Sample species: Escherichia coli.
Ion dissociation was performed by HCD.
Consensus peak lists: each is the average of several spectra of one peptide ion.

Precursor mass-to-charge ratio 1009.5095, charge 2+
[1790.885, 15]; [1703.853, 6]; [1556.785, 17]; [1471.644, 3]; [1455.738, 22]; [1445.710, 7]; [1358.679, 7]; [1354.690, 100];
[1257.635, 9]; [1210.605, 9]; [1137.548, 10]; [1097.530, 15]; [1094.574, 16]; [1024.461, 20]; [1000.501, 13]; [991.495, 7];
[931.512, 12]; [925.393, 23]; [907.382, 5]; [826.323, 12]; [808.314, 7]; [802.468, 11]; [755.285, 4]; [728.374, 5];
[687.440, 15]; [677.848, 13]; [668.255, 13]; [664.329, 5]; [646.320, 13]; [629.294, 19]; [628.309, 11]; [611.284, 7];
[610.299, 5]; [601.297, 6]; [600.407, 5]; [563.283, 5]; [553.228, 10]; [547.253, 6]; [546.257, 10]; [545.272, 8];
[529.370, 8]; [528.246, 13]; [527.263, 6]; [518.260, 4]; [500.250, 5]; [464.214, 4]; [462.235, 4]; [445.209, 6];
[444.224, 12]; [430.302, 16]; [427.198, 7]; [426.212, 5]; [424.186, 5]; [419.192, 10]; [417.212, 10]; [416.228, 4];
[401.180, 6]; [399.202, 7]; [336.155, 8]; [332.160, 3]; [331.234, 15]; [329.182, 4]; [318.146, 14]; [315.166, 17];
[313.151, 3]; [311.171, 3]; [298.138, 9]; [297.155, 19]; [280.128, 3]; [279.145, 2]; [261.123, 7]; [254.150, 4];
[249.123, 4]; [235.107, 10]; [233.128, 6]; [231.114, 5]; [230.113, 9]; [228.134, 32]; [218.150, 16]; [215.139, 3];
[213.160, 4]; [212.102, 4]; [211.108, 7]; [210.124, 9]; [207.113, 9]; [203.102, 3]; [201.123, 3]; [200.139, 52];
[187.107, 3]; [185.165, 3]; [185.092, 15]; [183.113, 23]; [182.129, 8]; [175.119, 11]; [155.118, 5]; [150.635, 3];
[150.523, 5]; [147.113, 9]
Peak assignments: {"y1": 147.113, "y2": 218.150, "y3": 331.234, "y4": 430.302, "y5": 529.370, "y6": 600.407, "y7": 687.440, "y8": 802.468, "y9": 931.512, "y10": 1094.574, "y11": 1257.635, "y12": 1354.690, "y12^2": 677.848, "y13": 1455.738, "y13^2": 728.374, "y14": 1556.785, "y15": 1703.853, "y16": 1790.885, "b2": 228.134, "b3": 315.166, "b4": 462.235, "b5": 563.283, "b6": 664.329, "y2-17": 201.123, "b2-18": 210.124, "b2-17": 211.108, "b3-18": 297.155, "b3-17": 298.138, "b4-18": 444.224, "b4-17": 445.209, "b5-18": 545.272, "b5-17": 546.257, "b6-18": 646.320, "b13-18": 1471.644, "a2": 200.139, "precursor-18^2": 1000.501, "internal TT-18": 185.092, "internal VI-28": 185.165, "internal VS": 187.107, "internal TT": 203.102, "internal SF-28": 207.113, "internal VI": 213.160, "internal FT-18": 231.114, "internal PY-28": 233.128, "internal SF": 235.107, "internal FT": 249.123, "internal PY": 261.123, "internal SFT-18": 318.146, "internal SFT": 336.155, "internal PYY": 424.186, "internal PYYE": 553.228, "internal PYYEN(deam)": 668.255, "internal PYYEN(deam)S": 755.285, "b5-17 isotope": 547.253}
Leading candidate: QVSFTTPYYEN(deam)SAVVIAK - 99%
Modifications: deamidation on N11 | Theoretical neutral mass: 2017.0044 Da | Explained intensity: 66% | Protein: ABC transporter arginine-binding protein 1 (artJ, P30860) | Stretches of unproven order: Q1-V2